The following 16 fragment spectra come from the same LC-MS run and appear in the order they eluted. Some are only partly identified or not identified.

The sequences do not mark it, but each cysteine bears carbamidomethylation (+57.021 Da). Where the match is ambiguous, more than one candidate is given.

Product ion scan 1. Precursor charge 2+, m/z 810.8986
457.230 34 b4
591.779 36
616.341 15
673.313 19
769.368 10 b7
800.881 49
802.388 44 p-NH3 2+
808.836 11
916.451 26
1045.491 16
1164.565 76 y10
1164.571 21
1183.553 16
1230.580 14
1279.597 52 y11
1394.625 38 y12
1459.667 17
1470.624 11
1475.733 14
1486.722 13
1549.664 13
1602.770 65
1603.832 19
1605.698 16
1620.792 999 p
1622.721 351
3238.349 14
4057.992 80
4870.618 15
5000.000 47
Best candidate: LLDDPNTNKYDQGK - 0.90
Theoretical neutral mass: 1619.7791 Da

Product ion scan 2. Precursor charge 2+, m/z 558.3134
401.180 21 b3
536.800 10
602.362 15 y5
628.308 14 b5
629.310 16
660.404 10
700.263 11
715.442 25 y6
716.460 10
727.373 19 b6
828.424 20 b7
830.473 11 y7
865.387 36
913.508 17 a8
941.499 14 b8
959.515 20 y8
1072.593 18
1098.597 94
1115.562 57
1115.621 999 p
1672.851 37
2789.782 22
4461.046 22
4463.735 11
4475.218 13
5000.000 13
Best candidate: REDLNVTLR - 0.90
Theoretical neutral mass: 1114.6095 Da

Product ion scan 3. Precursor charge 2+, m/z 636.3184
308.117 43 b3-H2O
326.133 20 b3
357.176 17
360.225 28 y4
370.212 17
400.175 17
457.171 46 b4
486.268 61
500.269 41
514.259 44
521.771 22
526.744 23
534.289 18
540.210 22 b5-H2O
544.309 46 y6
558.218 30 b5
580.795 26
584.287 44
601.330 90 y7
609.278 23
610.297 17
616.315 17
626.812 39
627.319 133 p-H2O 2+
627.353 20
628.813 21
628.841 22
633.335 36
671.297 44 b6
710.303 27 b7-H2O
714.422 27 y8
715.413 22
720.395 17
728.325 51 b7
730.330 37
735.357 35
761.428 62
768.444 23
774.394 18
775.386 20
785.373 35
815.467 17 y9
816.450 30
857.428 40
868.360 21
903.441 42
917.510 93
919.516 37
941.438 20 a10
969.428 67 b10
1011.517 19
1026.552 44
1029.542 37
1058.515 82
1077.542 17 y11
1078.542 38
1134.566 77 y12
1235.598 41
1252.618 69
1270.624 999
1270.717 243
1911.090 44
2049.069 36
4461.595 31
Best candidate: HGMMTLGPSGVGK - 0.99
Theoretical neutral mass: 1270.6162 Da

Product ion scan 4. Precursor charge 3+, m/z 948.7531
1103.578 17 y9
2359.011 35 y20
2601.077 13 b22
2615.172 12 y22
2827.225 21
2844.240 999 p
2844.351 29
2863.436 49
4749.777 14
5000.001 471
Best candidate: NDQKPEPIDEDDDDDPNKDIYEPK - 0.60

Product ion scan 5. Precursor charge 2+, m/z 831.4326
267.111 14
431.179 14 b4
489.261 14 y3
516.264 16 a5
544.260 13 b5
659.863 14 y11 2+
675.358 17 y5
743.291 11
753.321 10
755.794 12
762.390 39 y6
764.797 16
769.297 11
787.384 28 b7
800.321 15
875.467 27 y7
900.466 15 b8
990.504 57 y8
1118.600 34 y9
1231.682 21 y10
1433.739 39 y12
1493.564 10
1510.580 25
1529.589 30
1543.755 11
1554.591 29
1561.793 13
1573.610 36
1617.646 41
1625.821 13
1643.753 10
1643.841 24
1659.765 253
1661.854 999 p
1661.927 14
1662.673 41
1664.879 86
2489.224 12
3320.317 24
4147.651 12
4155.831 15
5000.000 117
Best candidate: VEDSIKDLSSVQWR - 0.90
Theoretical neutral mass: 1660.8420 Da

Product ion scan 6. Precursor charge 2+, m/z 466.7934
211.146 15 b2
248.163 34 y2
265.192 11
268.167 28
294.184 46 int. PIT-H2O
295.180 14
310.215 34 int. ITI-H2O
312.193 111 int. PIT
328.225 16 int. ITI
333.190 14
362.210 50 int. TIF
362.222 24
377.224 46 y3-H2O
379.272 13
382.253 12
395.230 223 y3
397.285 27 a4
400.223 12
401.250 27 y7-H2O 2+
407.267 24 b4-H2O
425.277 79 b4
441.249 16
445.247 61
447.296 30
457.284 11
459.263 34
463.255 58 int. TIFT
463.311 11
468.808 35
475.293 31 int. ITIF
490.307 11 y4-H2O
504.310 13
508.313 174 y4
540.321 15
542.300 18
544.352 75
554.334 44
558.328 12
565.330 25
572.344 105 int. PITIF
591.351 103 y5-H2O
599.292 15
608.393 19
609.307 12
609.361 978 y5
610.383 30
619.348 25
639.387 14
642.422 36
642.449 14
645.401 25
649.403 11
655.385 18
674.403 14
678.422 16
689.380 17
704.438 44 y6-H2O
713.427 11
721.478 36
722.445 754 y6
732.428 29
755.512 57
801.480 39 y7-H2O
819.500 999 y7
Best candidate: IPITIFTK - 0.99
Theoretical neutral mass: 931.5743 Da

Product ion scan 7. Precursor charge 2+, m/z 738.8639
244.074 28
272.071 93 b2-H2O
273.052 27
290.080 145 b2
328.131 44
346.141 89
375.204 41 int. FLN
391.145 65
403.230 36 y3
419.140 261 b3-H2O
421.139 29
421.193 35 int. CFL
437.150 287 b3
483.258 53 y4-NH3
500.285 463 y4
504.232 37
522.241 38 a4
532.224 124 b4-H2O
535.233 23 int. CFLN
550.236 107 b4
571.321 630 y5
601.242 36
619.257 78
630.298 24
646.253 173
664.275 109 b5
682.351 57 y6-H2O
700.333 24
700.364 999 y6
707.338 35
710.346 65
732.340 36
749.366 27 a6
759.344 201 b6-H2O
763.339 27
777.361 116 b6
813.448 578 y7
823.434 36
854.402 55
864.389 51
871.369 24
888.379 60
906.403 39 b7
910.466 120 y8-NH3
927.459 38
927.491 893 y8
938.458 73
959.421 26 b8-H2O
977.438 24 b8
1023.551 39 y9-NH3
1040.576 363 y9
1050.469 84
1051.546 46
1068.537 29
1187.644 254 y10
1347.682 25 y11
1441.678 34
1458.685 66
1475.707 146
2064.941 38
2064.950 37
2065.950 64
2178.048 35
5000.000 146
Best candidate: ECFLNLEAPVER - 0.99
Theoretical neutral mass: 1475.7079 Da

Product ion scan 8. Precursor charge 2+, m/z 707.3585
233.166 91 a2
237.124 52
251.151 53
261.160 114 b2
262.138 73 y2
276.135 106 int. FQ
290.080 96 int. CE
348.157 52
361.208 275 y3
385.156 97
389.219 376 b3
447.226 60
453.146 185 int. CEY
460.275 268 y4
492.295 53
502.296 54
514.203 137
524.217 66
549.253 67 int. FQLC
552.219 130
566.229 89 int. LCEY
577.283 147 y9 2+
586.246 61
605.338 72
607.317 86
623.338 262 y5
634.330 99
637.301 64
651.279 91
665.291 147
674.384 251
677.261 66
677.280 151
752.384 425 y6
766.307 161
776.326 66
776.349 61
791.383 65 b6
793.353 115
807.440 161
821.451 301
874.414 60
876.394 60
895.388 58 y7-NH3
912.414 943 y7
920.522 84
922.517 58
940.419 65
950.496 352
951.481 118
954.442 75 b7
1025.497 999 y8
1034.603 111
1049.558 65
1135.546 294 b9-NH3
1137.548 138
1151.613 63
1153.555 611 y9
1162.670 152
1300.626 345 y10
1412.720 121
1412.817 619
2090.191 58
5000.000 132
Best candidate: IFQLCEYVVDK - 0.99
Theoretical neutral mass: 1412.7010 Da
Apparently also in the isolation window: YTTVEFTGDILR [z=2] - y6 674.384, y7 821.451, y8 950.496, y9 1049.558

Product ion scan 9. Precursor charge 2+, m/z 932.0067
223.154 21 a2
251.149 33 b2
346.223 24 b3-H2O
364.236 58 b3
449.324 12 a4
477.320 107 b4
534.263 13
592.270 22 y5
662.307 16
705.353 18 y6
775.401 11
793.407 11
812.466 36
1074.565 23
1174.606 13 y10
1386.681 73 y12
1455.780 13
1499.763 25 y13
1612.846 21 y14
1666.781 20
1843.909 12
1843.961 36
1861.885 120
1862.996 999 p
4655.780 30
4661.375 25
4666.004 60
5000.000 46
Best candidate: HIILPDNLLELSSNER - 0.90
Theoretical neutral mass: 1861.9898 Da

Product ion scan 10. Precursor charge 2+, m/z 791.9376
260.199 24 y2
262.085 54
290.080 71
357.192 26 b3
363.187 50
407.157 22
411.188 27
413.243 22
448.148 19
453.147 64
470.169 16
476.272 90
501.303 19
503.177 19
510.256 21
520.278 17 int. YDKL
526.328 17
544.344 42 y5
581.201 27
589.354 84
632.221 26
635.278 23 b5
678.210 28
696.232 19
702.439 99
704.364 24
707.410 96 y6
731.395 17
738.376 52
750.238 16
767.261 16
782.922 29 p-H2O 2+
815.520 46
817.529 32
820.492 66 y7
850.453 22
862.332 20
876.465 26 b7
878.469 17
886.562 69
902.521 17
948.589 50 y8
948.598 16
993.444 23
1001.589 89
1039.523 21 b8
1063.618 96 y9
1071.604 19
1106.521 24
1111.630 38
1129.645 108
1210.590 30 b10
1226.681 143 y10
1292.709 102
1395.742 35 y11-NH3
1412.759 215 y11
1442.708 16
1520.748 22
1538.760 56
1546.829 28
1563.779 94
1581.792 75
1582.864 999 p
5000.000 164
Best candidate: GLWYDKLYGNILK - 0.50; or GLWYDKLYGNLLK - 0.50
The sequence fits with Ile and with Leu.

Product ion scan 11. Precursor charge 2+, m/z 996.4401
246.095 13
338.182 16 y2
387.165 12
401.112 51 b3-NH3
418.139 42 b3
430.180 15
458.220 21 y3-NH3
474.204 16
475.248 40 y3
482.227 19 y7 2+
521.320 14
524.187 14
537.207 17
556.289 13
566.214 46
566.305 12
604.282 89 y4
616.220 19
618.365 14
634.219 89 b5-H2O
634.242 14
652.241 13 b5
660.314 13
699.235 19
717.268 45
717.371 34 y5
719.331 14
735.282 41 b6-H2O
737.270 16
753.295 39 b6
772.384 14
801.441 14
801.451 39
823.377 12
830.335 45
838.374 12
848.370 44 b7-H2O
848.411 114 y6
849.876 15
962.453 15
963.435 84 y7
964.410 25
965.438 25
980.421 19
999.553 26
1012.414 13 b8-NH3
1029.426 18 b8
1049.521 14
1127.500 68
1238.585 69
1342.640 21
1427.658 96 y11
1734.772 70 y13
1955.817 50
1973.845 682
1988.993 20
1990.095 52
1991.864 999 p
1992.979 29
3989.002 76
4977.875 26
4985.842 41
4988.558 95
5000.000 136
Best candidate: QECFSTLYDMIEHYR - 0.99
Theoretical neutral mass: 1990.8553 Da

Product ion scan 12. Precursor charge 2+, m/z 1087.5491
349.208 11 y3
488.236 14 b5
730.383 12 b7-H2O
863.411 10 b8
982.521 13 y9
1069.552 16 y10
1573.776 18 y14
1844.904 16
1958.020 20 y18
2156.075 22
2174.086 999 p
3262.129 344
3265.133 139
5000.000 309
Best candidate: TDISALFDELSGGKDYITTK - 0.90
Theoretical neutral mass: 2173.0790 Da

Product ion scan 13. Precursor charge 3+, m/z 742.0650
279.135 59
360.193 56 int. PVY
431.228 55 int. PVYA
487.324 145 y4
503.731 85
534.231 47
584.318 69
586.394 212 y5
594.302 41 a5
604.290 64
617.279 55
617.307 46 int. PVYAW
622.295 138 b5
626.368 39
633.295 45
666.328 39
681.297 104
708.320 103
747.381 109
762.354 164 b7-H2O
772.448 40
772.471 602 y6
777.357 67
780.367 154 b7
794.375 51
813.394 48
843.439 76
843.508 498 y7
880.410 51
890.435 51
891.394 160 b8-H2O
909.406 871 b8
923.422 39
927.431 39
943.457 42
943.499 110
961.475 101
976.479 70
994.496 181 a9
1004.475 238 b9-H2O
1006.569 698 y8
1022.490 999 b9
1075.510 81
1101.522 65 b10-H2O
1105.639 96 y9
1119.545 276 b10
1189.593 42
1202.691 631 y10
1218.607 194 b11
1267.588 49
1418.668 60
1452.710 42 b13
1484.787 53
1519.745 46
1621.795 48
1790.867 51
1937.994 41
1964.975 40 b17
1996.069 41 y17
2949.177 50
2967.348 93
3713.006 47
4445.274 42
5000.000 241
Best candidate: EVQQHSAELPVYAWVNLIK - 0.99
Theoretical neutral mass: 2223.1688 Da

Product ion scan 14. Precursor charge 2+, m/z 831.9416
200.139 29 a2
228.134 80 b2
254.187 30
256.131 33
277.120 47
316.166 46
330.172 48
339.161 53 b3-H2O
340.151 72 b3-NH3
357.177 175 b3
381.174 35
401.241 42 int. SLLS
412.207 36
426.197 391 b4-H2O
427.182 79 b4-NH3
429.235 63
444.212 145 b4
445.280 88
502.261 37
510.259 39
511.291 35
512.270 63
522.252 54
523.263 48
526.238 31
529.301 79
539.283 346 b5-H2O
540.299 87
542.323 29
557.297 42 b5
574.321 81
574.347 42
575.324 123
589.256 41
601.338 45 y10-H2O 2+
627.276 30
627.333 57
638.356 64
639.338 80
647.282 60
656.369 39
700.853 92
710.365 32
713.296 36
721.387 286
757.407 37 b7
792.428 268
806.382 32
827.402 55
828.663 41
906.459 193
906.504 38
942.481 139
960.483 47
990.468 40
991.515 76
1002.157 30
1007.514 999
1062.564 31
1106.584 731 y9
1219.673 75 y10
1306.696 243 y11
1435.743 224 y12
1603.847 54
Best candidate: INESLLSFNRNIDK - 0.90
Theoretical neutral mass: 1661.8737 Da

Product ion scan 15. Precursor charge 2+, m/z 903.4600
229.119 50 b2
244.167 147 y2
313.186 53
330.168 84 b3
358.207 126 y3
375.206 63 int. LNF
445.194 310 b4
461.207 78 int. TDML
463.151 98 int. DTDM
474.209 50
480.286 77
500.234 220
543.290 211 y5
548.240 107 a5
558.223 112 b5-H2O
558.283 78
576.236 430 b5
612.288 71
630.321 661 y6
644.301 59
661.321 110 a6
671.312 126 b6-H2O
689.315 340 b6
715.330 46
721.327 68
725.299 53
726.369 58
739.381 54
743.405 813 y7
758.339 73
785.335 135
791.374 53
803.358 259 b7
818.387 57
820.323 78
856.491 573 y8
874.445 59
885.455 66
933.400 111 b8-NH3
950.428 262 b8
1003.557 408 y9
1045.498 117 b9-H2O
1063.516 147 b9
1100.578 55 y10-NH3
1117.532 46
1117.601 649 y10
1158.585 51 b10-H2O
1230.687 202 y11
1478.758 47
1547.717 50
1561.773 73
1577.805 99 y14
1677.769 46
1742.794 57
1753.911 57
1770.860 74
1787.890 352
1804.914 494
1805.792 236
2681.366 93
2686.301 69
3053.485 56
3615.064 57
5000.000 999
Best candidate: LDTDMLNFILSNANPK - 0.99
Theoretical neutral mass: 1804.9029 Da

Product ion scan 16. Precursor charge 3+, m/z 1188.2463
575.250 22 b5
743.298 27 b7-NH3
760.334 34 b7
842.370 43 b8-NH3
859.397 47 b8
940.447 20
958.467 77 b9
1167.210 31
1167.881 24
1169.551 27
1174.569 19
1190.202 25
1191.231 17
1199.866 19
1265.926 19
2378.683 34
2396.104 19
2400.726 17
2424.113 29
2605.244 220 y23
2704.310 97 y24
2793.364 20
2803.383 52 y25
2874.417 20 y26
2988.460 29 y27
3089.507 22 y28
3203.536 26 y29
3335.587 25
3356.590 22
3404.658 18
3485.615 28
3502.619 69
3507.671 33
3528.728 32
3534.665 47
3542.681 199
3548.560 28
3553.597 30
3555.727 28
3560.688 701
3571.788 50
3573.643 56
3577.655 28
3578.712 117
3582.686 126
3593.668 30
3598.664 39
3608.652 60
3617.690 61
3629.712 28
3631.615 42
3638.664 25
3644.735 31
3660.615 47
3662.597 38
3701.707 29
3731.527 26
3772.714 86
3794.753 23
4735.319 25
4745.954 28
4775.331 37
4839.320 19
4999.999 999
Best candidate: DLMNTNAVVPDWLQDLILGYGDPASAHYTNMK - 0.60

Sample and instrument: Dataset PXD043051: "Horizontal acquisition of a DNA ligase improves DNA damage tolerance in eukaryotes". Sample source (organism): Adineta vaga. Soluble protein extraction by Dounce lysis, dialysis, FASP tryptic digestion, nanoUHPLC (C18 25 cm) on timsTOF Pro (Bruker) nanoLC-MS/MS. Proteolysis was carried out with trypsin. Tandem mass spectra were obtained on timsTOF Pro.